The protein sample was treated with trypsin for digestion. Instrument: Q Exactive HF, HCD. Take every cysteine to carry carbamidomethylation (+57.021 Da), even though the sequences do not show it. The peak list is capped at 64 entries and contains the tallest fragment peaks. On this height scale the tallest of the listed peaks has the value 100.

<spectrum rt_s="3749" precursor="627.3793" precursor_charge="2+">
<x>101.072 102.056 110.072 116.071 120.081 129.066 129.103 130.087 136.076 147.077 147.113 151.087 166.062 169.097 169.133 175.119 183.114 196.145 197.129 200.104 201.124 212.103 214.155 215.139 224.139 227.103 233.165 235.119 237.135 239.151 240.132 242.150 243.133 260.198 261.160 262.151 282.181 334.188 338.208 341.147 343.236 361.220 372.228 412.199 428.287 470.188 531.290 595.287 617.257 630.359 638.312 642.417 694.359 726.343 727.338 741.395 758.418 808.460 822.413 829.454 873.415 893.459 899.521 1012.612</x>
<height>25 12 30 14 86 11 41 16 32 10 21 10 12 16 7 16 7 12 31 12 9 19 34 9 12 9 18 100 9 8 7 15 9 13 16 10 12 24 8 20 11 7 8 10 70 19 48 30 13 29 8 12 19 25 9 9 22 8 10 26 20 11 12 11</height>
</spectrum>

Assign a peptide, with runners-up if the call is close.
1. QLLEQTLPAIK, 99%

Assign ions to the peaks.
428.287 -> y4; 129.103 -> y1-H2O; 214.155 -> a2; 101.072 -> a1; 147.113 -> y1; 130.087 -> y1-NH3; 242.150 -> b2; 260.198 -> y2; 899.521 -> y8; 102.056 -> E immonium; 282.181 -> int LPA; 224.139 -> b2-H2O; 642.417 -> y6; 1012.612 -> y9; 338.208 -> b3-NH3; 808.460 -> b7-H2O

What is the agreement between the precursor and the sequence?
The theoretical value, m/z 627.3768, yields a relative error of +4.0 ppm.

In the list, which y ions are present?
y1, y2, y4, y6, y8 and y9.